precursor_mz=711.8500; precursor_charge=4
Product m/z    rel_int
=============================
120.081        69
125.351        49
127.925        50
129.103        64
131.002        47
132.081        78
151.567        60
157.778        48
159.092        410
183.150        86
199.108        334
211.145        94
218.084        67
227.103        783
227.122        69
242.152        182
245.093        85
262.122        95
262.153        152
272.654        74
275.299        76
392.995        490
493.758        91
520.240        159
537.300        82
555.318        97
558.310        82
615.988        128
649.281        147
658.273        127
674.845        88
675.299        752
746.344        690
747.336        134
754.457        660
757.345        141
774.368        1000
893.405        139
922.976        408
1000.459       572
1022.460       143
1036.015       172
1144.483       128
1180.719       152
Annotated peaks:
y2 +SR 262.15
y4 +EE 520.24
y5 +E 649.28
y6 +P 746.34
y7 +F 893.41
y8 +E 1022.46
y15^2+ 922.98
y17^2+ +PE 1036.02
b3^2+ +KST 159.09
b6 +DEN 675.30
b7 +V 774.37
b9 +PE 1000.46
b2-NH3 199.11
b6-NH3 658.27
b7-NH3 757.35
int. PL-CO 183.15
int. PL 211.15
int. PE 227.10
F immonium 120.08
Sequences that fit:
1. KSTDENVPEPLEEIKLEFPEEESR: 90%
Mods: none
Molecular formula: C123H194N30O47
Theoretical neutral mass: 2843.3713 Da
Explained intensity: 67%
Source protein: Sterile alpha motif domain-containing protein 15 (SAMD15, Q9P1V8)
Position in protein: 319-342
Species: Homo sapiens
Measured neutral mass: 2843.371 Da
Residues the ladder does not order: K1-T3, D4-N6, P8-E9, P10-L16, S23-R24

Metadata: Sampled organism(s): Homo sapiens. Peptides were produced with trypsin as the protease. Fragmented using HCD.